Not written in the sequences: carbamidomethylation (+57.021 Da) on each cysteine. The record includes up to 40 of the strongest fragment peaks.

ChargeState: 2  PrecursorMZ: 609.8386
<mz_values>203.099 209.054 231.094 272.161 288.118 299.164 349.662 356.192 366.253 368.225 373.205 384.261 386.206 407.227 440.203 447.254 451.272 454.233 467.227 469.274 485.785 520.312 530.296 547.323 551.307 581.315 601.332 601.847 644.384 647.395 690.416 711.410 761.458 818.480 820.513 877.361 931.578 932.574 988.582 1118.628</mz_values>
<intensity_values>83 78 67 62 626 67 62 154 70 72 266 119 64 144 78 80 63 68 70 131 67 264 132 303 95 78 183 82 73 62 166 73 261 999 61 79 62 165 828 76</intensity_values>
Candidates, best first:
- TEGLGAGILYPK	99%
PTMs: none
Chemical formula: C56H91N13O17
Calculated mass: 1217.6656 Da
Share of listed intensity explained: 55%
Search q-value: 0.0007
Observed mass: 1217.663 Da
Termini: one end was not made by the enzyme
Residues the ladder does not order: T1-E2, G7-I8, Y10-K12
Labelled peaks:
y3+ 407.227
y4+ 520.312
y6+ 690.416
y7+ 761.458
y8+ 818.480
y10+ 988.582
b2+ 231.094
b3+ 288.118
a2+ 203.099
prec-NH3++ 601.332

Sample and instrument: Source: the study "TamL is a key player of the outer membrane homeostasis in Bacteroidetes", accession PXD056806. Species: Flavobacterium johnsoniae. The sample: medium: CYE medium. The sample was digested using trypsin. Instrument = timsTOF Pro.